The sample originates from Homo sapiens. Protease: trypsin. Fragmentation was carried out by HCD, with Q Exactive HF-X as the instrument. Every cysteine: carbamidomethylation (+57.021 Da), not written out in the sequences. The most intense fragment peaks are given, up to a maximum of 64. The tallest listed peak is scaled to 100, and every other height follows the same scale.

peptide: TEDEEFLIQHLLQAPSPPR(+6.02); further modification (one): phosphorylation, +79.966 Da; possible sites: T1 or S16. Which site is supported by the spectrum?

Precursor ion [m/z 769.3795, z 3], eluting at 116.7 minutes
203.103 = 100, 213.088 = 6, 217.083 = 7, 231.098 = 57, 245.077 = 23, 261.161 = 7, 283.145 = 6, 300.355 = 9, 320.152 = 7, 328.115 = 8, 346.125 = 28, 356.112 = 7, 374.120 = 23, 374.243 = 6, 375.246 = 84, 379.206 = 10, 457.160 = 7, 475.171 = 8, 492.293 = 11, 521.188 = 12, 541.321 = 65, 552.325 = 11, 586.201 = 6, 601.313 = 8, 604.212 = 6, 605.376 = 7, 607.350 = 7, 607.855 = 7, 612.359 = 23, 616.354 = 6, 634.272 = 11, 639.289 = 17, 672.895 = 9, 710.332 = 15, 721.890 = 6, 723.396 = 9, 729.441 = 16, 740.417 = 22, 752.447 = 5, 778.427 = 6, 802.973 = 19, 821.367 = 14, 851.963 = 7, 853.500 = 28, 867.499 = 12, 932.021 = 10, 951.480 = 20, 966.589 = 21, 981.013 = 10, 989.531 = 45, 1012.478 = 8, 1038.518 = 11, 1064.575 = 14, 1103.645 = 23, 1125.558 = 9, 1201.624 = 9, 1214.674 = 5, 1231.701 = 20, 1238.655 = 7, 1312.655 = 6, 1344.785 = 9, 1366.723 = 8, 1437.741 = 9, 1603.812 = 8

site: S16 | peptide: TEDEEFLIQHLLQAPS(+79.97)PPR(+6.02). Checked against b2 at 231.098, b3 at 346.125 and y8 at 951.480: S16 fits, no fit for T1.

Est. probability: 0.99
Identified fragments: 203.103: a2, 213.088: b2-H2O, 217.083: int ED-CO, 231.098: b2, 245.077: int ED, 261.161: int FL, 320.152: y5^2, 328.115: b3-H2O, 346.125: b3, 356.112: int EDE-H2O, 374.120: int EDE, 374.243: int FLI, 375.246: y3, 457.160: b4-H2O, 475.171: b4, 492.293: int LIQH, 521.188: int DEEF, 541.321: y5-H3PO4, 552.325: y10-H3PO4^2, 586.201: b5-H2O, 601.313: y10^2, 604.212: b5, 612.359: y6-H3PO4, 616.354: y11-H3PO4^2, 639.289: y5, 672.895: y12-H3PO4^2, 710.332: y6, 721.890: y12^2, 729.441: y13-H3PO4^2, 740.417: y7-H3PO4, 778.427: y13^2, 802.973: y14-H3PO4^2, 821.367: y7-NH3, 851.963: y14^2, 853.500: y8-H3PO4, 867.499: y15-H3PO4^2, 932.021: y16-H3PO4^2, 951.480: y8, 966.589: y9-H3PO4, 981.013: y16^2, 989.531: y17-H3PO4^2, 1038.518: y17^2, 1064.575: y9, 1103.645: y10-H3PO4, 1201.624: y10, 1231.701: y11-H3PO4, 1312.655: y11-NH3, 1344.785: y12-H3PO4